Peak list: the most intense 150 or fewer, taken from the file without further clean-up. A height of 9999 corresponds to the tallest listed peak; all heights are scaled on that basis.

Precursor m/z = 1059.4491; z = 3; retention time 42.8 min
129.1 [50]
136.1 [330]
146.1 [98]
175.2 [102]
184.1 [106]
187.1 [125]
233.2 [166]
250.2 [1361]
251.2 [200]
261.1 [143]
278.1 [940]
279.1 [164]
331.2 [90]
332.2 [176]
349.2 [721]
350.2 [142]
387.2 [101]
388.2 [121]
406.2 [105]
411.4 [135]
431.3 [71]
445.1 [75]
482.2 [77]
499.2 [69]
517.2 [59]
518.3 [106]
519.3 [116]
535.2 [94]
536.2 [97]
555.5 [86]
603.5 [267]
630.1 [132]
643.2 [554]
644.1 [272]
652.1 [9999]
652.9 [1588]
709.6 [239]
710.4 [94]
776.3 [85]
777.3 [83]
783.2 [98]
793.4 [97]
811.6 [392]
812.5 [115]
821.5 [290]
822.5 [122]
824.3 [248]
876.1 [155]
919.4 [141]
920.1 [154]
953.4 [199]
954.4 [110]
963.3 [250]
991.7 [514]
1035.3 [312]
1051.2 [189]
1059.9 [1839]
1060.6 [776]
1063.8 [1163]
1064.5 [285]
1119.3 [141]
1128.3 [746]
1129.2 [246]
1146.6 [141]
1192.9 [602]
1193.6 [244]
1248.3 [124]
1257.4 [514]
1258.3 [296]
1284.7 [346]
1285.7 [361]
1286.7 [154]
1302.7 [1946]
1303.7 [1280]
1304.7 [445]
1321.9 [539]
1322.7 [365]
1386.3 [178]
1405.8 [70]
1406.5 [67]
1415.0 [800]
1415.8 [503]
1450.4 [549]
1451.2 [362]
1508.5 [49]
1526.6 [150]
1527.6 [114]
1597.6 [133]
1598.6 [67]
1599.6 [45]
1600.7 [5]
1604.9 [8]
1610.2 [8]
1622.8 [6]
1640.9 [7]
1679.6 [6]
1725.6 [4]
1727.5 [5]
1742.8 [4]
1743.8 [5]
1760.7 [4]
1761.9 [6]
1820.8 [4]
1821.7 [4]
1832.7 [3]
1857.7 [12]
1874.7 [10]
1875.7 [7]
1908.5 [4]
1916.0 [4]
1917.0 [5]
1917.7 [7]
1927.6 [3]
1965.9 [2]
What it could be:
  NYAGEEEEEGSGSSEGFDPPATDRQFSGAR [confident, 99%]
Molecular formula: C131H190N38O55; Monoisotopic mass: 3175.3239 Da; Backbone bonds with an ion: 13 of 29; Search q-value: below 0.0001; Organism: Homo sapiens
Peak labels: immonium Y at 136.1 | a2 at 250.2 | b2 at 278.1 | b3 at 349.2 | b3 13C at 350.2 | y11^2+ at 603.5 | y12^2+ at 652.1 | y15^2+ at 811.6 | y7 at 821.5 | y7 13C at 822.5 | y18^2+ at 963.3 | y19^2+ at 991.7 | y21^2+ at 1063.8 | y22^2+ at 1128.3 | y23^2+ at 1192.9 | y24^2+ at 1257.4 | y12-18 at 1284.7 | y12-17 at 1285.7 | y12-17 13C at 1286.7 | y12 at 1302.7 | y12 13C at 1303.7 | y25^2+ at 1321.9 | y27^2+ at 1415.0 | y28^2+ at 1450.4

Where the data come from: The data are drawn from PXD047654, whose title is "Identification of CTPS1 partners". Origin (species): Homo sapiens. The study asks which proteins associate with the CTP synthetase CTPS1. GFP-tagged CTPS1 or GFP alone was stably expressed in CTPS1-knockout HEK293T cells and pulled down with anti-GFP beads for interactor identification by LC-MS/MS, with four independent samples per bait. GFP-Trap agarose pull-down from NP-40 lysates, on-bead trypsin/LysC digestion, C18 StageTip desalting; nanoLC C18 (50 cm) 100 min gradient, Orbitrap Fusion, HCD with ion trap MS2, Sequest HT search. Conditions of this sample: strain: HEK293T; material: cells; extract: GFP-Trap immunoprecipitate, on-bead tryptic digest. Protease for the digest: trypsin. How were the spectra acquired? On Orbitrap Fusion, using HCD. Expect fragment mass errors of up to 0.5 m/z.